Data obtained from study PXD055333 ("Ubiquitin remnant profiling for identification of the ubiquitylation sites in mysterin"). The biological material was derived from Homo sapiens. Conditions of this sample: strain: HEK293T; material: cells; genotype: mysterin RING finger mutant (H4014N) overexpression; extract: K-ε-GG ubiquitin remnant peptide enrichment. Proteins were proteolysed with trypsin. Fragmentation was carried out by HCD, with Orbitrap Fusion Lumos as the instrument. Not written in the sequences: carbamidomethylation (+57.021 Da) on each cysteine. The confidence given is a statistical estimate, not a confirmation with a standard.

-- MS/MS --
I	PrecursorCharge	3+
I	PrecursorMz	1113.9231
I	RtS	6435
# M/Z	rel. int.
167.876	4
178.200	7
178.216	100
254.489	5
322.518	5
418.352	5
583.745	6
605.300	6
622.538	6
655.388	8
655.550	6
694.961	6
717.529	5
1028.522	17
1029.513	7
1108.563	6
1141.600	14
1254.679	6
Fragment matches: y10 at 1028.522; y11 +I at 1141.600; y12 +I at 1254.679; b6 at 655.388
Peptide call: VADKIQLINNM[Oxidation]LDKVNEMIIGGGMAFTFLK, 0.35 or VADKIQLINNMLDKVNEM[Oxidation]IIGGGMAFTFLK, 0.25
These differ only in where the modification sits.
Precursor neutral mass: 3338.747 Da